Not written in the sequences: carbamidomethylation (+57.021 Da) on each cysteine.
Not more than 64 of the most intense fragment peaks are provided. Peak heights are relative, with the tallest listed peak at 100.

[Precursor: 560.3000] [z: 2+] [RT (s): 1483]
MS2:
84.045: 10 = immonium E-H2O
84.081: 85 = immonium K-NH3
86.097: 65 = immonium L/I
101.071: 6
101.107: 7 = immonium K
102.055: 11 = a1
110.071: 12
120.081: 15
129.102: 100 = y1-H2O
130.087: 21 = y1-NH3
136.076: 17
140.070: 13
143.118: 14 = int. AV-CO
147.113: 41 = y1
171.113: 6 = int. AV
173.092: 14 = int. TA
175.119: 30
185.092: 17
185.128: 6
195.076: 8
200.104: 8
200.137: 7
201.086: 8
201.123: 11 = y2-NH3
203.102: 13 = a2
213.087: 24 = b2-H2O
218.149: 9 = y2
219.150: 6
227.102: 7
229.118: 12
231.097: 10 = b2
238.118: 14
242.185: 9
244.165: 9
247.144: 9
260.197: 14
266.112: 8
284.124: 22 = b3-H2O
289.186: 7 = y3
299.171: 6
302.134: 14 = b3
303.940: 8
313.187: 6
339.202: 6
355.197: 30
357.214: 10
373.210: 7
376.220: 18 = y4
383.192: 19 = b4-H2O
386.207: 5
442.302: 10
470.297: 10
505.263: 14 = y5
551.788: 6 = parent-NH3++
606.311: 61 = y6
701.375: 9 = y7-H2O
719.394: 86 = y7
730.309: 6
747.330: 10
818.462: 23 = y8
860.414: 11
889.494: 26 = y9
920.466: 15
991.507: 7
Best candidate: ETAVLTESAAK
Confidence in the match: 0.99
Modified residues: none
Molecular formula: C47H82N12O19
Explained intensity: 66%
Bonds covered: 9 of 10
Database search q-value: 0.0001
Protein: Pre-B-cell leukemia transcription factor-interacting protein 1 (Pbxip1, Q3TVI8)
Measured neutral mass: 1118.585 Da
Looks chimeric with: KACNCLLLK [z=2] - b2 200.14, y2 260.20, b6 747.33, b7 860.41, y7 920.47, y8 991.51

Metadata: Origin (species): Mus musculus. The study examines brain proteome changes in a creatine transporter (Slc6a8) knockout mouse model of creatine transporter deficiency and the effect of intranasal dodecyl creatine ester treatment. Label-free proteomics was done on cortex, hippocampus, cerebellum, brain stem and muscle from wild-type, vehicle-treated knockout and treated knockout mice (8 per group). This run set holds vehicle-treated knockout and wild-type mice. Proteins were digested with trypsin. The peptide ions were fragmented by HCD; the mass spectrometer was Q Exactive HF.